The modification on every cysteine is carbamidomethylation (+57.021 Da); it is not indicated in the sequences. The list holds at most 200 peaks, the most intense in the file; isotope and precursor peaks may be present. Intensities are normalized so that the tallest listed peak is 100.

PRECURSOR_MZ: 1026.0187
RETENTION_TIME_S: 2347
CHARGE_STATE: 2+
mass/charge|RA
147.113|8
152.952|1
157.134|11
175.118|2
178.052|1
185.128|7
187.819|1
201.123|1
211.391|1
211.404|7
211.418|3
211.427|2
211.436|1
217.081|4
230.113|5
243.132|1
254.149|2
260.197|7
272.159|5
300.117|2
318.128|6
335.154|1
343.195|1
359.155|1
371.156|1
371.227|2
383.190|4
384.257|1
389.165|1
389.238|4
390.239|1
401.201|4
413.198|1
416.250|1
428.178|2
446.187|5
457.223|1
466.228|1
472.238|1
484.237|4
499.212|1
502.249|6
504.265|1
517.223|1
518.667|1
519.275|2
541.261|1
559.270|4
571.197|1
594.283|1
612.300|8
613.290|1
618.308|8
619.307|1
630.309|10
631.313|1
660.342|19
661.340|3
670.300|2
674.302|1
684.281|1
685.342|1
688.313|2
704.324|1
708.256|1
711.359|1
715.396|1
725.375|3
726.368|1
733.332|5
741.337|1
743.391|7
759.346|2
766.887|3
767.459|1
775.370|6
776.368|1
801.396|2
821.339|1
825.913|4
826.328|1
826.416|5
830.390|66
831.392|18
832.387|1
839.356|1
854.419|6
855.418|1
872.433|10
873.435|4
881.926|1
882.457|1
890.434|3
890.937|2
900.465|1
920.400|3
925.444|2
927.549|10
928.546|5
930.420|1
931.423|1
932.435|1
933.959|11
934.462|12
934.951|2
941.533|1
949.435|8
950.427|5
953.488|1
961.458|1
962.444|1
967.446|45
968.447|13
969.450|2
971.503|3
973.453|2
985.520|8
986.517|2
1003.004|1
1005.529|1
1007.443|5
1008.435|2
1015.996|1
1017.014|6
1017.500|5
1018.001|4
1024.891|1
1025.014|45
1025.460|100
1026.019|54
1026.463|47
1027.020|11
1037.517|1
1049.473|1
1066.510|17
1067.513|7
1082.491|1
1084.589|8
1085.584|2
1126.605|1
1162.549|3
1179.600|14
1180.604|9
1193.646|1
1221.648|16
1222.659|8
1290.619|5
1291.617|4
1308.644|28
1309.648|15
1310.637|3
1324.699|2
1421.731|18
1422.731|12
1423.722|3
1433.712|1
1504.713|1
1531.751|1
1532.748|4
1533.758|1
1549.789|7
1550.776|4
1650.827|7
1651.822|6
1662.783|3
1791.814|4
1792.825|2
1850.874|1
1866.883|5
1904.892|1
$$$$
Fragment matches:
m/z 830.390: y7
m/z 1026.019: p^2
m/z 967.446: y8
m/z 1308.644: y11
m/z 831.392: y7 13C
m/z 1421.731: y12
m/z 1066.510: y9
m/z 1221.648: b11
m/z 1309.648: y11 13C
m/z 1179.600: y10
m/z 968.447: y8 13C
m/z 934.462: y16^2 13C
m/z 1422.731: y12 13C
m/z 157.134: a2
m/z 933.959: y16^2
m/z 630.309: b6
m/z 872.433: b8
m/z 1180.604: y10 13C
m/z 949.435: y8-18
m/z 612.300: b6-18
m/z 618.308: y5
m/z 1084.589: b10
m/z 1222.659: b11 13C
m/z 147.113: y1
m/z 985.520: b9
m/z 1067.513: y9 13C
m/z 185.128: b2
m/z 743.391: b7
m/z 260.197: y2
m/z 1650.827: y14
m/z 1549.789: y13
m/z 502.249: b5
m/z 1017.014: p-18^2
m/z 1651.822: y14 13C
m/z 318.128: internal SET
m/z 854.419: b8-18
m/z 1017.500: p-17^2
m/z 272.159: b3
m/z 1290.619: y11-18
m/z 1866.883: y16
m/z 733.332: y6
m/z 230.113: internal TQ
m/z 826.416: y14^2 13C
m/z 446.187: internal SETQ
m/z 950.427: y8-17
m/z 1532.748: y13-17
m/z 1791.814: b16
m/z 825.913: y14^2
m/z 1018.001: p-17^2 13C
m/z 1291.617: y11-18 13C
m/z 217.081: internal SE
m/z 484.237: b5-18
m/z 389.238: y3
m/z 383.190: b4-18
m/z 873.435: b8 13C
m/z 401.201: b4
m/z 890.434: y15^2
m/z 725.375: b7-18
m/z 1162.549: y10-17
m/z 766.887: y13-17^2
m/z 1662.783: b15
m/z 254.149: b3-18
m/z 371.227: y3-18
m/z 925.444: y16-17^2
m/z 300.117: internal SET-18
m/z 1792.825: b16 13C
m/z 969.450: y8 13C2
m/z 890.937: y15^2 13C
m/z 1085.584: b10 13C
m/z 986.517: b9 13C
m/z 715.396: a7
m/z 1433.712: b13
m/z 619.307: y5 13C
m/z 1533.758: y13-17 13C
m/z 1193.646: a11
m/z 1904.892: b17
m/z 613.290: b6-17
m/z 631.313: b6 13C
m/z 855.418: b8-18 13C
m/z 881.926: y15-17^2
m/z 571.197: internal PDNDE
m/z 711.359: y12^2
m/z 1049.473: y9-17
m/z 359.155: internal ETQ
m/z 504.265: y4
m/z 390.239: y3 13C
m/z 201.123: internal IS
m/z 684.281: internal PDNDEL
m/z 243.132: internal IE
m/z 343.195: internal TQI
m/z 1531.751: y13-18
m/z 726.368: b7-17
m/z 472.238: internal ETQI
Candidate: AISETQIELVHPDNDELK
How sure: 99%
Molecular formula: C88H143N23O33; Theoretical neutral mass: 2050.0219 Da; Explained intensity: 65%; Cleavages seen: 16 of 17; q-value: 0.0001; Neutral mass: 2050.023 Da

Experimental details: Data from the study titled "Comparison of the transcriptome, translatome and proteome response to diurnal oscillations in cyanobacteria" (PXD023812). The sample was prepared from Synechocystis sp. PCC 6803 substr. GT-I. The study asks why oscillating transcription under day-night cycles does not translate into oscillating protein levels in cyanobacteria. Synechocystis sp. PCC 6803 was grown in a turbidostat photobioreactor under an artificial sinusoidal day-night light regime and sampled at five diurnal time points in duplicate. The runs are the shotgun proteomics layer of a transcriptome, translatome and proteome comparison. Conditions of this sample: strain: PCC 6803 substrain GT-I; material: cells; medium: BG-11; setting: turbidostat photobioreactor, artificial day-night light regime, 7% CO2. Cleaved with trypsin. Data were collected with HCD fragmentation on Q Exactive HF.